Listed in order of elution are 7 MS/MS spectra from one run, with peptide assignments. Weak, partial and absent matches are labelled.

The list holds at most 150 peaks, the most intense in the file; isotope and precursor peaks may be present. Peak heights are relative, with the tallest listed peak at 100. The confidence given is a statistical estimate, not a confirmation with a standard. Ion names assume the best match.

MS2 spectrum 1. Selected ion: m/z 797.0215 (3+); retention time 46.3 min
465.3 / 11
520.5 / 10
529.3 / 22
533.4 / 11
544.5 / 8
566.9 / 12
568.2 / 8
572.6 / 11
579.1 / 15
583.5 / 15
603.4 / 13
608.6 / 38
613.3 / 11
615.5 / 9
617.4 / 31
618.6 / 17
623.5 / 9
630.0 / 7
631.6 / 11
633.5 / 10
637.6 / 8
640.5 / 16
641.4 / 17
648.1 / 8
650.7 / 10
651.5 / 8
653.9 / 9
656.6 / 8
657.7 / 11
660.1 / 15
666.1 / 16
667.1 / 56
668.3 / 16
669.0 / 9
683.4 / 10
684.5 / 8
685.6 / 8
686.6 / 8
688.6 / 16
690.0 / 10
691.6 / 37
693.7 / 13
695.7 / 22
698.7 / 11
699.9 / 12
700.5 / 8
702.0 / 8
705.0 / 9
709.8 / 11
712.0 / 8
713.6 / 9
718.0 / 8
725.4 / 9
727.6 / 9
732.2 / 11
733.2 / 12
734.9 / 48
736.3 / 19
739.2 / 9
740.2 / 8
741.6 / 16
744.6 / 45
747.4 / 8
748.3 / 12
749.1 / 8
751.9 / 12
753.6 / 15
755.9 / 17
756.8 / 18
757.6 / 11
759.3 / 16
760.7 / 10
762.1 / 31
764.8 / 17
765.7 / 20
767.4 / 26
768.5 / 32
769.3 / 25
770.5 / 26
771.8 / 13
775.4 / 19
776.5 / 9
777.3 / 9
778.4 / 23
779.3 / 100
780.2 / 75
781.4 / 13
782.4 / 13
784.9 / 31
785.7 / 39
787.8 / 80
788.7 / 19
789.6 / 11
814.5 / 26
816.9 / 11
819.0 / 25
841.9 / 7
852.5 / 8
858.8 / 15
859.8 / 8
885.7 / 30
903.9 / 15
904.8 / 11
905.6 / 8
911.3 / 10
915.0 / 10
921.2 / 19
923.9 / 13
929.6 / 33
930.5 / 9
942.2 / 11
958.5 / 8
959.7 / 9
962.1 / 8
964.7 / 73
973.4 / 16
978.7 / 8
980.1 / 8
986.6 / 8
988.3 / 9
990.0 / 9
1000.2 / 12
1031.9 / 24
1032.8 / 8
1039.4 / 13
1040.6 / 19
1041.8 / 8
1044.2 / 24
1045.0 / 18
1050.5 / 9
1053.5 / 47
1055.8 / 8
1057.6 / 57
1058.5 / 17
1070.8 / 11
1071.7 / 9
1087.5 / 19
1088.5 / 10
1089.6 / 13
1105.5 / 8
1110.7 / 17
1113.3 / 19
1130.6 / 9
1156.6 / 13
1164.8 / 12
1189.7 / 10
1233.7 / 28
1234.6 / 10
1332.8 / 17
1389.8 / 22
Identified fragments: 1057.6 (y9); 667.1 (b13^2); 608.6 (b12-H2O^2); 929.6 (y8); 768.5 (y13^2); 617.4 (b12^2); 1233.7 (b12); 814.5 (y7); 819.0 (y14^2); 1040.6 (b20^2 or y9-NH3); 1332.8 (b13); 1058.5 (y9 isotope); 640.5 (y6 or b7); 753.6 (b8); 583.5 (y5); 1156.6 (y10); 1070.8 (b11); 1234.6 (b12 isotope); 1071.7 (b11 isotope); 930.5 (y8 isotope)
ID: VANPSGNLTDTYVQDC[Propionamide]GDGTYK
Posterior probability: 40%
Also possible: -

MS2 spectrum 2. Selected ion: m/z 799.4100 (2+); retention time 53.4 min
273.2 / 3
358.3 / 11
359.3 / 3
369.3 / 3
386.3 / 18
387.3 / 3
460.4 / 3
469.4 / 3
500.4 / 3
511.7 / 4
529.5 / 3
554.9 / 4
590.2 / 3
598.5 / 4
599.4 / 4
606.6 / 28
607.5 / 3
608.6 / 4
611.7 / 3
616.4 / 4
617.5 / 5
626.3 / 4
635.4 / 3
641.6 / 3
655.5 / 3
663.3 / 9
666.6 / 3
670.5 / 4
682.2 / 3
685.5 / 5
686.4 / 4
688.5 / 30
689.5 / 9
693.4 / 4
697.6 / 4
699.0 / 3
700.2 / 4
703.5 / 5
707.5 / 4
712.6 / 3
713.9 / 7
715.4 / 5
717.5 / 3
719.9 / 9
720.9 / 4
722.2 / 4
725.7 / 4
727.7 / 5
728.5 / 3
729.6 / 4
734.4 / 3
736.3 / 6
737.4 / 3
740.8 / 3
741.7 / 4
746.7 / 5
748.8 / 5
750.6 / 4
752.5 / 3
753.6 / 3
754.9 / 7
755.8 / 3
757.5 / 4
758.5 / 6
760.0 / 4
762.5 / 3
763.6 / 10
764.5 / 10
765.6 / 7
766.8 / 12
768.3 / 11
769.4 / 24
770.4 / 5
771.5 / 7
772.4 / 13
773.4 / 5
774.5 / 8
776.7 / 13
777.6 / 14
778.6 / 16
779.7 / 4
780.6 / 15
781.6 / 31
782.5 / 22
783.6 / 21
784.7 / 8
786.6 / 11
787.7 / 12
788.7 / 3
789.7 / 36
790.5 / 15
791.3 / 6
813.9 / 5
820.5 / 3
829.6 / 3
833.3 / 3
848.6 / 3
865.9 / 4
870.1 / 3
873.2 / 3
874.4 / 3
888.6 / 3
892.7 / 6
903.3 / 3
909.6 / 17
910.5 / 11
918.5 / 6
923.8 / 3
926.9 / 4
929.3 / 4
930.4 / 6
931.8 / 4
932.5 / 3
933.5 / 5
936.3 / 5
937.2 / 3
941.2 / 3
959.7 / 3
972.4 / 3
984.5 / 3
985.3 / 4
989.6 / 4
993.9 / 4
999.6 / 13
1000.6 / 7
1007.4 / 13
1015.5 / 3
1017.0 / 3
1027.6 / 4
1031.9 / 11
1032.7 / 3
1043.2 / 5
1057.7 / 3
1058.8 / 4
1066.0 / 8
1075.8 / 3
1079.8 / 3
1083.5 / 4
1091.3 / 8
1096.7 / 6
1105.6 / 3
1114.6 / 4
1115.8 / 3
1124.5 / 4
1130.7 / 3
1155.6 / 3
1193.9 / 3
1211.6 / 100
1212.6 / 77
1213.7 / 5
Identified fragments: 1211.6 (y11); 1212.6 (y11 isotope); 688.5 (y6); 606.6 (y11^2); 386.3 (b4); 909.6 (b9); 772.4 (y7-NH3); 999.6 (y9); 910.5 (b9 isotope); 358.3 (a4 or y3-NH3); 689.5 (y6 isotope); 663.3 (y12^2); 719.9 (y13^2); 1000.6 (y9 isotope); 771.5 (y7-H2O); 1096.7 (y10-H2O); 773.4 (y7-NH3 isotope); 598.5 (b6); 670.5 (y6-H2O); 1114.6 (y10); 989.6 (b10-NH3); 387.3 (b4 isotope); 273.2 (b3); 369.3 (b4-NH3); 1115.8 (y10 isotope)
ID: SANIPDPLTPSESIR at M+1
Posterior probability: 85%
Also possible: -

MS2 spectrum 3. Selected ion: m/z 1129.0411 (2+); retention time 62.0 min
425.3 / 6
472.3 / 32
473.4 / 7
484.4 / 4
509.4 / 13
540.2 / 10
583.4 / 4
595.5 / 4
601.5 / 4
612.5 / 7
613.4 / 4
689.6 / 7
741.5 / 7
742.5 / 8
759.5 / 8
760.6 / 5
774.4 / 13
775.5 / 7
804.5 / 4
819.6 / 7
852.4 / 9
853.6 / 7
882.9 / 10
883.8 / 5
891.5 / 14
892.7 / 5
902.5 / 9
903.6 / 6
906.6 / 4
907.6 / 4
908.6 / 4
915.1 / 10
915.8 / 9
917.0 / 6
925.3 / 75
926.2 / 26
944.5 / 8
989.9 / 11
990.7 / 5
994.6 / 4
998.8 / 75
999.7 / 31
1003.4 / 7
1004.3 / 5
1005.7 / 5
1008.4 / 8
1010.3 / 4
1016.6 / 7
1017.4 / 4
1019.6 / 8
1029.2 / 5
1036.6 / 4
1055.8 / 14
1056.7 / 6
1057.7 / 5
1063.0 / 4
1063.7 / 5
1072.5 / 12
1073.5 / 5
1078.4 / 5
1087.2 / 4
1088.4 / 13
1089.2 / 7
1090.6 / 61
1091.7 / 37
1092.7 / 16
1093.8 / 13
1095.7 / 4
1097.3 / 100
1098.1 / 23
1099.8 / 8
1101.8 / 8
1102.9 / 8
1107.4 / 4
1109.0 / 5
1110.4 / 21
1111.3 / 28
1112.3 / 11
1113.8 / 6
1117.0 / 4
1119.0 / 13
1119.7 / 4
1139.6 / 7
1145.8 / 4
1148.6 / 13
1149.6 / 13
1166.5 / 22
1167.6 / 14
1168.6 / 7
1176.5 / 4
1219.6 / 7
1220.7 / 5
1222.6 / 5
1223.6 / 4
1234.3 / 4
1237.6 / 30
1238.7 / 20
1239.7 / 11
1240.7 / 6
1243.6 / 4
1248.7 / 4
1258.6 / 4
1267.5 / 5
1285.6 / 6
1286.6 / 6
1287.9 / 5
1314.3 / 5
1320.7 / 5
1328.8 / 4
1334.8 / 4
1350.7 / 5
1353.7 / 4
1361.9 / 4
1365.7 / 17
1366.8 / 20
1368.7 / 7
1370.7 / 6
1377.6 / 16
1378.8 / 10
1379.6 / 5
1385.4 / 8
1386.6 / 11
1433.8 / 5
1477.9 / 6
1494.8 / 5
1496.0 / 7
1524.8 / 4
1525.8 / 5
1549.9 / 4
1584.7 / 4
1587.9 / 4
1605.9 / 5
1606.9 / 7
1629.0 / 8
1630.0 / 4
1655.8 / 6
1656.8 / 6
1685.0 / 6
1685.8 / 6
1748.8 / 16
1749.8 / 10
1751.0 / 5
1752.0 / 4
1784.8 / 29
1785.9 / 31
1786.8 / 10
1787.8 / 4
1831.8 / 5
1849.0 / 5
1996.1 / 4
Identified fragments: 998.8 (y17^2); 925.3 (y16^2); 1090.6 (y10); 1091.7 (y10 isotope); 472.3 (y4); 1785.9 (b15 isotope); 1237.6 (y11); 1784.8 (b15); 1166.5 (b9); 1238.7 (y11 isotope); 1365.7 (y12); 891.5 (b7); 1055.8 (b18^2); 1167.6 (b9 isotope); 1148.6 (b9-H2O); 1072.5 (y10-H2O); 1019.6 (b8); 1219.6 (y11-H2O); 473.4 (y4 isotope); 1655.8 (b14); 1656.8 (b14 isotope); 1831.8 (y16-NH3); 1849.0 (y16); 1605.9 (y14-NH3); 1494.8 (y13); 1350.7 (b11); 1584.7 (b13); 906.6 (y8); 583.4 (y5-H2O); 601.5 (y5)
ID: MEFPEQEKFPSSFAEPLDK at M+1
Posterior probability: 90%
Also possible: -

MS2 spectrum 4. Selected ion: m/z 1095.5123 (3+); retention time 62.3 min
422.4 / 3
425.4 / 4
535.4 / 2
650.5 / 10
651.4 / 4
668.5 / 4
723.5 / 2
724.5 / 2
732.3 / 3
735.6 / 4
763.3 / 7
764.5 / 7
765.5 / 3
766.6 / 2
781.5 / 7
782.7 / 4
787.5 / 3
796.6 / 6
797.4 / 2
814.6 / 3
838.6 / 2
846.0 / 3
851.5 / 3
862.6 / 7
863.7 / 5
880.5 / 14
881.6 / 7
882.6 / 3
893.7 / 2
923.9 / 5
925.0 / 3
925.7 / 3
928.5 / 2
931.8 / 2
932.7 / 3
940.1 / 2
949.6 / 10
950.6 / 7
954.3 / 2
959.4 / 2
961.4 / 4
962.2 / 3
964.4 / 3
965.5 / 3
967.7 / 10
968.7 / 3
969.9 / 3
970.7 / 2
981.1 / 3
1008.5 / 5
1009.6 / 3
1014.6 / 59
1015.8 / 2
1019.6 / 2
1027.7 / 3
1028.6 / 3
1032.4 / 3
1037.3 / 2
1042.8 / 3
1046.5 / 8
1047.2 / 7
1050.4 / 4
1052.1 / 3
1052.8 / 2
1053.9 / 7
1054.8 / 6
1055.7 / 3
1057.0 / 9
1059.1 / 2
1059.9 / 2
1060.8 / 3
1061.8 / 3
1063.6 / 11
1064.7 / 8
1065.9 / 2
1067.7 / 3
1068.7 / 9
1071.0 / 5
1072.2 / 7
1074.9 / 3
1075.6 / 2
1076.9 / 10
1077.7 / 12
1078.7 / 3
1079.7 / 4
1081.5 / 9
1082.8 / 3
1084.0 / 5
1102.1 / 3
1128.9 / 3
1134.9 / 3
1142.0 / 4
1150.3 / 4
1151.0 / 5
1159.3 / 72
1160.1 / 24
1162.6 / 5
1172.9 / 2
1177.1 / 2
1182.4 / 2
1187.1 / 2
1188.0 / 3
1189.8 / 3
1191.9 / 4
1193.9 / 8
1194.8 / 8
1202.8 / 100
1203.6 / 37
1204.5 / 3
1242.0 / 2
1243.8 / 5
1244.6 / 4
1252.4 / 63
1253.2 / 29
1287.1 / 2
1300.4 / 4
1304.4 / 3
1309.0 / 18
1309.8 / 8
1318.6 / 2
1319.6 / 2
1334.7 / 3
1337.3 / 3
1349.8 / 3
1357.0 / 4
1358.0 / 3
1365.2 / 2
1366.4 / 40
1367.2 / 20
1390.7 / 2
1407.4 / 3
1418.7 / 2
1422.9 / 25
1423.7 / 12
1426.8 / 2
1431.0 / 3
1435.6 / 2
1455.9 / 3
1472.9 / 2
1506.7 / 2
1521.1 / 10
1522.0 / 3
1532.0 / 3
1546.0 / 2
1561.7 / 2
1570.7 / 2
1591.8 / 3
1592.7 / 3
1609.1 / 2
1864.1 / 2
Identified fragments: 1202.8 (y22^2); 1159.3 (y21^2); 1252.4 (y23^2); 1014.6 (y28^3); 1366.4 (y25^2); 1422.9 (y26^2); 1309.0 (y24^2); 880.5 (b8); 1063.6 (b10-H2O); 967.7 (b9); 1521.1 (y28^2); 949.6 (b9-H2O or y26^3); 650.5 (b6-H2O); 1081.5 (b10); 1064.7 (b10-H2O isotope); 781.5 (b7); 651.4 (b6-H2O isotope); 961.4 (y8); 1591.8 (y14); 968.7 (b9 isotope); 787.5 (y6); 1334.7 (y12); 1592.7 (y14 isotope); 1075.6 (y9)
ID: ENPVLDIVSNPEQ[Deamidated]SAVEQGDSNSSFNEHLK
Posterior probability: 75%
Also possible: ENPVLDIVSNPEQSAVEQ[Deamidated]GDSNSSFNEHLK (prob. 10%)

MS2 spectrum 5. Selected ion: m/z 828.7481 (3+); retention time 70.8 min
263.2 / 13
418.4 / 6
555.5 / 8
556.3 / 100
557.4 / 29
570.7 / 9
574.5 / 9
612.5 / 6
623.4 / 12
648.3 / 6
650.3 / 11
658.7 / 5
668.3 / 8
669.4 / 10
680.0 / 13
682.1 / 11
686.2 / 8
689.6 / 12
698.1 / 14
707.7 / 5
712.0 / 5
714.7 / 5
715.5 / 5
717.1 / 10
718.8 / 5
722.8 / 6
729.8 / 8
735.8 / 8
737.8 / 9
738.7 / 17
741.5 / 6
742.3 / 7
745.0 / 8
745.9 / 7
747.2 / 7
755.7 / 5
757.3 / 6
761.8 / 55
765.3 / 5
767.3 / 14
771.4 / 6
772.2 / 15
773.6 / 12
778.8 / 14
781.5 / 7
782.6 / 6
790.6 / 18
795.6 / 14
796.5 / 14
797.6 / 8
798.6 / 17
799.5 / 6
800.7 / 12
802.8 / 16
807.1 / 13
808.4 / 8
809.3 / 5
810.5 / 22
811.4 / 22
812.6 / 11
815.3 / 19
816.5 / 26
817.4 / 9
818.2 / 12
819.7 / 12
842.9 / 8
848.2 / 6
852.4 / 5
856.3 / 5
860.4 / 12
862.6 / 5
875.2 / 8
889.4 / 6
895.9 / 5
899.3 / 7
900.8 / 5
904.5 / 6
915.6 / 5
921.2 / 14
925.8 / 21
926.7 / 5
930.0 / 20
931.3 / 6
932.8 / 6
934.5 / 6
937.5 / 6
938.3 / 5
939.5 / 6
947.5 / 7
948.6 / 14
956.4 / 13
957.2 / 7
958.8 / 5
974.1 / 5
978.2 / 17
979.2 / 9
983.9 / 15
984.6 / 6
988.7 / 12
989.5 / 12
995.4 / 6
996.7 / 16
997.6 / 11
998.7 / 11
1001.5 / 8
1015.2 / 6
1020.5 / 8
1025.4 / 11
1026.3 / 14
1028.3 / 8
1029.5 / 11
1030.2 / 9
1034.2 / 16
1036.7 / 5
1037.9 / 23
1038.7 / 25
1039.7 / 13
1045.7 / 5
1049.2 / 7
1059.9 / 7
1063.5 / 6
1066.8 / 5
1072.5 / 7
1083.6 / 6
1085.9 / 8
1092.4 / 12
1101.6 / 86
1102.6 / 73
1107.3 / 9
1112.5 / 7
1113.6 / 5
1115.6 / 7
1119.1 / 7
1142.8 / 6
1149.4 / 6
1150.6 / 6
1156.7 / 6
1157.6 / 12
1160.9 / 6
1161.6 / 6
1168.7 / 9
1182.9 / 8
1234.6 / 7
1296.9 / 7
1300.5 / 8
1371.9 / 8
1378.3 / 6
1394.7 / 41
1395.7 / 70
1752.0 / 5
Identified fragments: 556.3 (b5-NH3); 761.8 (y20^3); 557.4 (b5-NH3 isotope); 925.8 (y8); 996.7 (y9); 1034.2 (b18^2); 796.5 (y7); 997.6 (y9 isotope); 669.4 (b6-H2O); 555.5 (y10^2 or b5-H2O); 1371.9 (y12); 668.3 (y6); 745.0 (b13^2); 797.6 (y7 isotope); 418.4 (y4); 926.7 (y8 isotope)
ID: SNAHYNLQNAFN[Deamidated]LAEQHLGLTK
Posterior probability: 80%
Also possible: SNAHYNLQN[Deamidated]AFNLAEQHLGLTK (prob. 10%)

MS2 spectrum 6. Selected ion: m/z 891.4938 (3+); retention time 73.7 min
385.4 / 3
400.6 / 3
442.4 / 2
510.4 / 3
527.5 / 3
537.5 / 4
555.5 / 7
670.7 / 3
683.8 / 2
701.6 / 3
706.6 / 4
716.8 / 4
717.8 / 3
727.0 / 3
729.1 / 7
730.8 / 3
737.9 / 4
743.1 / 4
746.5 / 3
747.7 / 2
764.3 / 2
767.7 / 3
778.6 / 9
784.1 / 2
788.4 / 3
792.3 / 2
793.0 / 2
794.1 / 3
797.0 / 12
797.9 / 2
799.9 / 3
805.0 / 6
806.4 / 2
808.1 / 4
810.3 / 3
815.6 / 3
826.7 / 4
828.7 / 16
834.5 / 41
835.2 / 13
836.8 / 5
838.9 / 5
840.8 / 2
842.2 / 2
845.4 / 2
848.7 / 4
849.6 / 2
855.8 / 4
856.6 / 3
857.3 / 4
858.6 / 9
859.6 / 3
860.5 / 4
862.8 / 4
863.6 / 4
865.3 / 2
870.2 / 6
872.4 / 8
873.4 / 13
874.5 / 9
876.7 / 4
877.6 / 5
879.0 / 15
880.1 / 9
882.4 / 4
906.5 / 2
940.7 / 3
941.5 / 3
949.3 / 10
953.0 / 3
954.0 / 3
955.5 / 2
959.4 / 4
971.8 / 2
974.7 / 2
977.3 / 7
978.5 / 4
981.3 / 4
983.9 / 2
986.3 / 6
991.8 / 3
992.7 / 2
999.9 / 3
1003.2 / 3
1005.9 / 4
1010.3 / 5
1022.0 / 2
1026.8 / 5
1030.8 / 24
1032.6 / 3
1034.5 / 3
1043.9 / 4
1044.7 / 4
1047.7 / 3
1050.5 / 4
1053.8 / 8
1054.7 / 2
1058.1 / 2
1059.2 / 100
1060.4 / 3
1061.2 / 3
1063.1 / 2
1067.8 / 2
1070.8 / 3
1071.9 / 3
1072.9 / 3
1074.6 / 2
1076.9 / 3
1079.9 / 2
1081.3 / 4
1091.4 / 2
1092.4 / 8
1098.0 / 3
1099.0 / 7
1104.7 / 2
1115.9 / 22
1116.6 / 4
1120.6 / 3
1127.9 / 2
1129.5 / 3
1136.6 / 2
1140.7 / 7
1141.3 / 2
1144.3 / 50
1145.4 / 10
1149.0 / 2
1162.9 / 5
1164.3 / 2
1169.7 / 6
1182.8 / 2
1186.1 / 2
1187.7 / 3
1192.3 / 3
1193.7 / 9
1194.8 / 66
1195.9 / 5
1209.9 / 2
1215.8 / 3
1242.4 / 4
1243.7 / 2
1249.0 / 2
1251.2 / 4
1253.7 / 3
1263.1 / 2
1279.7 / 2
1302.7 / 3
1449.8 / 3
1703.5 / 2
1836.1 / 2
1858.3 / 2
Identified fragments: 1059.2 (y19^2); 1194.8 (y22^2); 1144.3 (y21^2 or b22^2); 834.5 (y23^3); 1030.8 (y18^2); 1115.9 (y20^2); 835.2 (y15^2); 797.0 (y22^3); 949.3 (y17^2); 778.6 (y14^2); 872.4 (y24^3); 1215.8 (b12); 1302.7 (b13); 442.4 (b5)
ID: GLITGIGYEVLVSGFTQGHQTKPLR at M+1
Posterior probability: 98%
Also possible: -

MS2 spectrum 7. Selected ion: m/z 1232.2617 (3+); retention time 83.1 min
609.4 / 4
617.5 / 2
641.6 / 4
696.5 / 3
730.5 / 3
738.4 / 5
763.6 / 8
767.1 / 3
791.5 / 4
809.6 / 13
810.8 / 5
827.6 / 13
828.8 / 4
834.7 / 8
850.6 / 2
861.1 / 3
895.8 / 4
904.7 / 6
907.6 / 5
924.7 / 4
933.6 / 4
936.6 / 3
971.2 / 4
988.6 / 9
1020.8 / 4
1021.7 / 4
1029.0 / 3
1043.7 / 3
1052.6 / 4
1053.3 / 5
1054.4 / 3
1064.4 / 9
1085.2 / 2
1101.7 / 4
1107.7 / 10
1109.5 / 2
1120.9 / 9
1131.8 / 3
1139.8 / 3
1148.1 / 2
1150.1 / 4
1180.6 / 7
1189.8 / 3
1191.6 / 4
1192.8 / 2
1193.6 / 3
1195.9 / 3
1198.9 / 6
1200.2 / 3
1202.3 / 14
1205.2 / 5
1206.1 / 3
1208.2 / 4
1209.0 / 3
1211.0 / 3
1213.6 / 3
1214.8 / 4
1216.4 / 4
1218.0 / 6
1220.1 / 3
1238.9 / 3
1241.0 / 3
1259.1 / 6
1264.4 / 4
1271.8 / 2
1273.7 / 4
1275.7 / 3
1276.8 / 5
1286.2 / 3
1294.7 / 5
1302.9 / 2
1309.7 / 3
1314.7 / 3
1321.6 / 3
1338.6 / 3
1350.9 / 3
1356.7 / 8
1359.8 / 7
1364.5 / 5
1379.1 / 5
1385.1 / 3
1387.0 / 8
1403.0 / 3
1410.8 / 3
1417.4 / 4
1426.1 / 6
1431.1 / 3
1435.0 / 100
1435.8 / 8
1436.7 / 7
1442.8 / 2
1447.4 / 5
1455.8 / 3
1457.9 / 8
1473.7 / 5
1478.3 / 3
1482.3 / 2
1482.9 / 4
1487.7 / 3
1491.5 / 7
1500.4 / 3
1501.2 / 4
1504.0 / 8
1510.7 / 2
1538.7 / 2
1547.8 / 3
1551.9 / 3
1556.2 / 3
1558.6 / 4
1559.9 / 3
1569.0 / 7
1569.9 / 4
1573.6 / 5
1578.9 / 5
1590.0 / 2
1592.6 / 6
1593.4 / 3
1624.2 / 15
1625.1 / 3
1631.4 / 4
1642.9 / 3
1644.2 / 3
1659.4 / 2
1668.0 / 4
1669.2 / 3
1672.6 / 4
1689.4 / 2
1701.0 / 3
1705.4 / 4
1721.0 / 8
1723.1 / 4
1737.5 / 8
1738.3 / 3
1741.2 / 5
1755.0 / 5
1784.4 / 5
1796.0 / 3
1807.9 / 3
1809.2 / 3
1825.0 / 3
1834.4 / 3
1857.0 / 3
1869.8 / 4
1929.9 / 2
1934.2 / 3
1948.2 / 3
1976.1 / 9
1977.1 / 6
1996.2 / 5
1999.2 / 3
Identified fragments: 1435.0 (y27^2); 1624.2 (b29^2); 827.6 (b7); 809.6 (b7-H2O); 1107.7 (y12); 1120.9 (y22^2); 1064.4 (y21^2); 1457.9 (b26-H2O^2); 834.7 (y9); 763.6 (y8); 1569.0 (b13); 810.8 (b7-H2O isotope); 1996.2 (b17); 1755.0 (b15); 1020.8 (y11); 933.6 (y10); 1569.9 (b13 isotope); 924.7 (b8); 1410.8 (y15)
ID: LWAETLLPEDC[Propionamide]LLGEQIC[Carbamidomethyl]ETTTSSVASNLSSAGK
Posterior probability: 40%
Also possible: -

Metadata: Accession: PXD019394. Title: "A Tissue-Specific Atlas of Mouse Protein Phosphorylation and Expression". Biological source: Mus musculus. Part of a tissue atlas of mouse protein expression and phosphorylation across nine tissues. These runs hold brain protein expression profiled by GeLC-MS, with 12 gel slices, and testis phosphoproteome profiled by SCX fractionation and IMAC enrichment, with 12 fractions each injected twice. The sample: run type: fraction series; material: brain; extract: whole proteome, in-gel tryptic digest; fraction: 2. Enzymatic digestion was performed using trypsin. The fragmentation method was CID, and the measurements were made on LTQ Orbitrap. Fragment tolerance: 0.5 m/z.